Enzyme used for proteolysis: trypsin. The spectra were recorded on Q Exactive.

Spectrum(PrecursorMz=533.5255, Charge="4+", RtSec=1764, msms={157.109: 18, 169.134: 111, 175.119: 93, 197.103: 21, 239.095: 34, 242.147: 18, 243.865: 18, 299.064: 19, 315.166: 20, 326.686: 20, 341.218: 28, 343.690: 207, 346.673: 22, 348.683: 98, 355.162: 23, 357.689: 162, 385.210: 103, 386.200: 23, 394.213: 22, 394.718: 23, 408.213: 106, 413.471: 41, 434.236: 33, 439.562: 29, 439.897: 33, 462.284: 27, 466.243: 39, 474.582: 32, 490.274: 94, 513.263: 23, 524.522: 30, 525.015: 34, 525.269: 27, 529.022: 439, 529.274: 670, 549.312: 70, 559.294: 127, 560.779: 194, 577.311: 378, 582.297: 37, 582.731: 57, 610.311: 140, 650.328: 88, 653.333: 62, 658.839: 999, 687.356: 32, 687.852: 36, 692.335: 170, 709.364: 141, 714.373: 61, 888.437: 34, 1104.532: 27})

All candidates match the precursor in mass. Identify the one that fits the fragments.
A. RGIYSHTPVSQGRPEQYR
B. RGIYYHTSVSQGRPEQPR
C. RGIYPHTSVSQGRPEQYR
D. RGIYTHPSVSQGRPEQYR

Pick A, RGIYSHTPVSQGRPEQYR. Matched b and y ions by option: 14 for A, 6 for B, 7 for C and 7 for D.

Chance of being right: 0.99
Peak assignments: 175.12 = y1, 466.24 = y3, 692.34 = y5, 346.67 = y5++, 560.78 = y9++, 610.31 = y10++, 658.84 = y11++, 439.56 = y11+++, 709.36 = y12++, 490.27 = b4, 577.31 = b5, 714.37 = b6, 357.69 = b6++, 408.21 = b7++, 157.11 = y1-H2O, 888.44 = y7-NH3, 650.33 = y11-NH3++, 197.10 = b2-NH3, 559.29 = b5-H2O, 348.68 = b6-H2O++, 462.28 = a4, 549.31 = a5, 529.02 = precursor-H2O++++, 529.27 = precursor-NH3++++, 315.17 = int VSQ, 355.16 = int PEQ, 385.21 = int TPVS, 439.90 = y11+++ iso1